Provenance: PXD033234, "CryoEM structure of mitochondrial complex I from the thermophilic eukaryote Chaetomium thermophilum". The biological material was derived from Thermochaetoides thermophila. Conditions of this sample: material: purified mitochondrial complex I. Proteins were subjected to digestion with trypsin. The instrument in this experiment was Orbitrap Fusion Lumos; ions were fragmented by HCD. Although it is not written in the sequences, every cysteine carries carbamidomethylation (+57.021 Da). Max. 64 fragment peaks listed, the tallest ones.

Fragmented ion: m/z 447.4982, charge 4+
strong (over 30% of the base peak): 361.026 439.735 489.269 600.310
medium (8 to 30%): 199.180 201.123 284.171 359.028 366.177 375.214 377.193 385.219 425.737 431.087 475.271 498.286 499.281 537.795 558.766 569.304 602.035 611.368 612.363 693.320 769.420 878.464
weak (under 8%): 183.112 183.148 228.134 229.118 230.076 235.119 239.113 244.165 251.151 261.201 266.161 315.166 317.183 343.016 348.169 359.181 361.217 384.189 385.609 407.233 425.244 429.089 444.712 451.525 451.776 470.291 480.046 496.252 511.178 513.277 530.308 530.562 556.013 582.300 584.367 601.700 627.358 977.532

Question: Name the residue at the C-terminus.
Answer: Lysine, K.

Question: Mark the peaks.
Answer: y2 (284.17), y3 (385.22), y4 (513.28), y5 (600.31), b4 (499.28), b5 (612.36), b6 2+ (375.21), b7 (878.46), b7 2+ (439.74), b8 (977.53), b8 2+ (489.27), b9 2+ (537.80), y2-H2O (266.16), y4-NH3 (496.25), y5-H2O (582.30), a5 (584.37), int(HEV-H2O) (348.17), int(HEV) (366.18)

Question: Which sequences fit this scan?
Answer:
1. RGVWLHEVPLSQTHK (99%)

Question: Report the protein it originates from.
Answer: Putative rho-GTPase-activating protein (CTHT_0029220, G0S834, Chaetomium thermophilum), residues 503 to 517.

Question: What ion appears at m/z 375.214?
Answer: The annotation at m/z 375.214 is b6 2+, which stands for the first 6 residues (RGVWLH), charge 2+.